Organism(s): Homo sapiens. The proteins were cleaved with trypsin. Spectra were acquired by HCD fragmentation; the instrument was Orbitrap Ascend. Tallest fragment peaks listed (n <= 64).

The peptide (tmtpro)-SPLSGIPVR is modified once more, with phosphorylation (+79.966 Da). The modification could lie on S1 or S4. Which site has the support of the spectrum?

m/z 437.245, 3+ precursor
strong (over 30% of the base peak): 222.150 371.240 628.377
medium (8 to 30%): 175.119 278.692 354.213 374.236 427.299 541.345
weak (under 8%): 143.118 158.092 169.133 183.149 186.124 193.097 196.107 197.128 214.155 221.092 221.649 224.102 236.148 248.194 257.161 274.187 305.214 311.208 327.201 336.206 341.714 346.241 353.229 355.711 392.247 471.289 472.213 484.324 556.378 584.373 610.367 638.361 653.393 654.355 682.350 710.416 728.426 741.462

A fit to b1+ at 472.213, y6+ at 628.377 and b3+ at 682.350 is obtained with S1 and not with S4. The site of modification is S1; the peptide is (tmtpro)-S(ph)PLSGIPVR.

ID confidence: 99%
Matched peaks: 175.119 -> y1+, 274.187 -> y2+, 371.240 -> y3+, 186.124 -> y3++, 484.324 -> y4+, 541.345 -> y5+, 628.377 -> y6+, 741.462 -> y7+, 472.213 -> b1+, 682.350 -> b3+, 158.092 -> y1-NH3+, 257.161 -> y2-NH3+, 353.229 -> y3-H2O+, 354.213 -> y3-NH3+, 610.367 -> y6-H2O+, 471.289 -> b2-H3PO4+, 584.373 -> b3-H3PO4+, 728.426 -> b5-H3PO4+, 654.355 -> a3+, 169.133 -> int. PV-CO, 197.128 -> int. PV, 305.214 -> intact tag